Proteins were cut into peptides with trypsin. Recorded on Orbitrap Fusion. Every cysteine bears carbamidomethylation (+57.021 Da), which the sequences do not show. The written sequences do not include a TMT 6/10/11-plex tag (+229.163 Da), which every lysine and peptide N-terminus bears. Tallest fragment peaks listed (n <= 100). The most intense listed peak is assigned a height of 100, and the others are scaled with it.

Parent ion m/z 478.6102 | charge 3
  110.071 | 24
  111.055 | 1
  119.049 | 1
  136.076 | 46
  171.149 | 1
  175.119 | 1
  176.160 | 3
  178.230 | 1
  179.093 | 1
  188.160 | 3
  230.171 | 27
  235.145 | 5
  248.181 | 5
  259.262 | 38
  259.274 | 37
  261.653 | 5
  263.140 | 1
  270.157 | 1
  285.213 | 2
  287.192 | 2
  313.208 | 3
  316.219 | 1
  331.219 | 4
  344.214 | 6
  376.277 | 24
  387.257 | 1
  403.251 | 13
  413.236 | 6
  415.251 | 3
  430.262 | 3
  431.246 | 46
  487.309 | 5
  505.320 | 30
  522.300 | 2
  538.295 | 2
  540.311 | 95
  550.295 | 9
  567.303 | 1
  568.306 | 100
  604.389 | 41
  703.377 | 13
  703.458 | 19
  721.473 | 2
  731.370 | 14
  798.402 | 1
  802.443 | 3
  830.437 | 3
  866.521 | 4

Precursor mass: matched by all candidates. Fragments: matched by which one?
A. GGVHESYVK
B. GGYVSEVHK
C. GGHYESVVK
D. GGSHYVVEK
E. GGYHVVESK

The answer is D, GGSHYVVEK. For the b and y ions, the match counts are 3 for A, 3 for B, 3 for C, 11 for D and 3 for E.

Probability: 99%
What each peak is:
b4	568.306
a4	540.311
imm Y	136.076
b3	431.246
y3	604.389
y2	505.320
whole tag	230.171
y1	376.277
imm H	110.071
y4	703.458
b5	731.370
a3	403.251
a5	703.377
b4-H2O	550.295
b2	344.214
b3-H2O	413.236
int YV-CO	235.145
y2-H2O	487.309
y5	866.521
a6	802.443
b6	830.437
b1	287.192
int YV	263.140
a2	316.219